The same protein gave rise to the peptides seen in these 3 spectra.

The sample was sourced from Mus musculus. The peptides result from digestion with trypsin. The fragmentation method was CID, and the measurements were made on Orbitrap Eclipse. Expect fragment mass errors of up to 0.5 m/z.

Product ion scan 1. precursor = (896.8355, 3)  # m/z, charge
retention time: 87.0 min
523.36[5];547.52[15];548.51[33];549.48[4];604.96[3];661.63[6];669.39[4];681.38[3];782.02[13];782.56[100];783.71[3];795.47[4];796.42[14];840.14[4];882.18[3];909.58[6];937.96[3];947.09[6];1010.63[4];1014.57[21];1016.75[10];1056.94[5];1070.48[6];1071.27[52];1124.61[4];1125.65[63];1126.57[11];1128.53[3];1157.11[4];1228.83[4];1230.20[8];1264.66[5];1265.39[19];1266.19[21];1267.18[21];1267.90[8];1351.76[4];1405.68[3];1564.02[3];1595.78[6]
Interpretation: [TMTpro]-AFASDITDPEEDK[TMTpro]IPK[TMTpro]
P(correct): 99%
Other candidates: nothing close
Peak annotations:
523.36[5] b2;547.52[15] y4++;548.51[33] y2;549.48[4] y2 isotope;604.96[3] y5++;661.63[6] y3;669.39[4] ?;681.38[3] b4;782.02[13] ?;782.56[100] y8++;783.71[3] ?;795.47[4] ?;796.42[14] b5;840.14[4] y9++;882.18[3] ?;909.58[6] b6;937.96[3] ?;947.09[6] y11++;1010.63[4] b7;1014.57[21] b13++;1016.75[10] ?;1056.94[5] ?;1070.48[6] ?;1071.27[52] b14++;1124.61[4] ?;1125.65[63] b8;1126.57[11] b8 isotope;1128.53[3] ?;1157.11[4] y15++;1228.83[4] ?;1230.20[8] ?;1264.66[5] ?;1265.39[19] ?;1266.19[21] ?;1267.18[21] ?;1267.90[8] ?;1351.76[4] b10;1405.68[3] ?;1564.02[3] y8;1595.78[6] b12

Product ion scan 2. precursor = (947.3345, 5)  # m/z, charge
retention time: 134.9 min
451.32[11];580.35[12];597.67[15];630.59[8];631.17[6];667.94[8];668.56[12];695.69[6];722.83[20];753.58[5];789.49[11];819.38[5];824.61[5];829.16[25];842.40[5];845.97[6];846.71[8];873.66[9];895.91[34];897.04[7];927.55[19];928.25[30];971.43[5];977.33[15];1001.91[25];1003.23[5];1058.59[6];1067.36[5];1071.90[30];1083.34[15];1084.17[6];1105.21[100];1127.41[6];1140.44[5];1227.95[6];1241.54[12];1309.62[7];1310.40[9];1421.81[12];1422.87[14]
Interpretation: [TMTpro]-IK[TMTpro]VSVEQIANVVLYSSDYYVK[TMTpro]PVASEETQEK[TMTpro]
P(correct): 99%
Other candidates: nothing close
Peak annotations:
451.32[11] y1;580.35[12] y2;597.67[15] ?;630.59[8] ?;631.17[6] ?;667.94[8] ?;668.56[12] ?;695.69[6] ?;722.83[20] ?;753.58[5] b8++;789.49[11] b9++;819.38[5] ?;824.61[5] ?;829.16[25] ?;842.40[5] ?;845.97[6] b10++;846.71[8] ?;873.66[9] ?;895.91[34] b11++;897.04[7] ?;927.55[19] y11++;928.25[30] ?;971.43[5] ?;977.33[15] y12++;1001.91[25] b13++;1003.23[5] ?;1058.59[6] y13++;1067.36[5] y6;1071.90[30] ?;1083.34[15] b14++;1084.17[6] ?;1105.21[100] ?;1127.41[6] ?;1140.44[5] y14++;1227.95[6] b17++;1241.54[12] y16++;1309.62[7] b18++;1310.40[9] ?;1421.81[12] y10;1422.87[14] y19++

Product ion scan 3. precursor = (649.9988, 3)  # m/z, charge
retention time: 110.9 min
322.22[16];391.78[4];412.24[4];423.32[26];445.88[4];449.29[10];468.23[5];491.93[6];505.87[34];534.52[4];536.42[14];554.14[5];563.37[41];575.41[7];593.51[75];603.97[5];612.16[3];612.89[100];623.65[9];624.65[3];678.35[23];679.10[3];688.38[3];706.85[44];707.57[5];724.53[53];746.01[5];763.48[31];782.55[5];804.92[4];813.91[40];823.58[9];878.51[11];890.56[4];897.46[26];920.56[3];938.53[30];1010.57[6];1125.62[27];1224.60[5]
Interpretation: [TMTpro]-YGQEDIDVMGLTFR
P(correct): 99%
Other candidates: nothing close
Peak annotations:
322.22[16] y2;391.78[4] b4++;412.24[4] y7++;423.32[26] y3;445.88[4] ?;449.29[10] b5++;468.23[5] b1;491.93[6] ?;505.87[34] b6++;534.52[4] ?;536.42[14] y4;554.14[5] ?;563.37[41] b7++;575.41[7] ?;593.51[75] y5;603.97[5] b8-H2O++;612.16[3] ?;612.89[100] b8++;623.65[9] ?;624.65[3] ?;678.35[23] b9++;679.10[3] ?;688.38[3] ?;706.85[44] b10++;707.57[5] ?;724.53[53] y6;746.01[5] ?;763.48[31] b11++;782.55[5] b4;804.92[4] b12-H2O++;813.91[40] b12++;823.58[9] y7;878.51[11] b13-H2O++;890.56[4] ?;897.46[26] b5;920.56[3] y8-H2O;938.53[30] y8;1010.57[6] b6;1125.62[27] b7;1224.60[5] b8

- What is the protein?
  S-arrestin (Sag, P20443).

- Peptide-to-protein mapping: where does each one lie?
  YGQEDIDVMGLTFR (68-81), AFASDITDPEEDKIPK (152-167), IKVSVEQIANVVLYSSDYYVKPVASEETQEK (238-268).

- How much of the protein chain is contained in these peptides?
  61 of its 403 residues (15%).